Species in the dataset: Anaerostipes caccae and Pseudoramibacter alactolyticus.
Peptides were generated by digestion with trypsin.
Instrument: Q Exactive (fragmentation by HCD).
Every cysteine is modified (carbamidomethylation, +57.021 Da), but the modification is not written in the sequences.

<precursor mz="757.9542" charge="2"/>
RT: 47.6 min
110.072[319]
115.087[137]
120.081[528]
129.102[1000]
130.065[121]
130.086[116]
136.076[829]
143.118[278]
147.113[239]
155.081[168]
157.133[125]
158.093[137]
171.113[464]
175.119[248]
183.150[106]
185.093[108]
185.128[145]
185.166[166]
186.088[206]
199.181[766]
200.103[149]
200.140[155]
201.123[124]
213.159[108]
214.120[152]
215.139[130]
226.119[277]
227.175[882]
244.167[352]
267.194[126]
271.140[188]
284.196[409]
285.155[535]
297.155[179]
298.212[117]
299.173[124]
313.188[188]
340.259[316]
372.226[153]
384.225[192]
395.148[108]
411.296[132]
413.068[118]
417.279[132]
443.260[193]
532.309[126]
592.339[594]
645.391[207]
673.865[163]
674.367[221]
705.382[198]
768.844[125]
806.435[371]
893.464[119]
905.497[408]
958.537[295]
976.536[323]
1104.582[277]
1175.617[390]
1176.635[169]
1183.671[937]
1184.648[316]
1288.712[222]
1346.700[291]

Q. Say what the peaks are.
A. y1-H2O (129.102), b12-NH3 (1183.671), b2 (227.175), Y immonium (136.076), a2 (199.181), y9 (905.497), y8 (806.435), y2 (244.167), y10 (976.536), b3 (340.259), y10-H2O (958.537), internal GAP (226.119), y1 (147.113), y13 (1288.712), y7 (705.382), y5 (443.260), internal LAQA (384.225), internal AQA (271.140), internal LAQ (313.188), internal AGAP (297.155), y4 (372.226), internal AGA (200.103), b4 (411.296), internal QAV (299.173), internal ILA (298.212), y1-NH3 (130.086)

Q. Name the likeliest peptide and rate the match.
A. IILAQAVTYVAGAPK (confident, 99%)

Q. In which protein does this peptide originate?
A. Replication-associated recombination protein A (ANACAC_00088, B0M961, Anaerostipes caccae), residues 334 to 348.

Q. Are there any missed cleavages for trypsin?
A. The peptide contains none.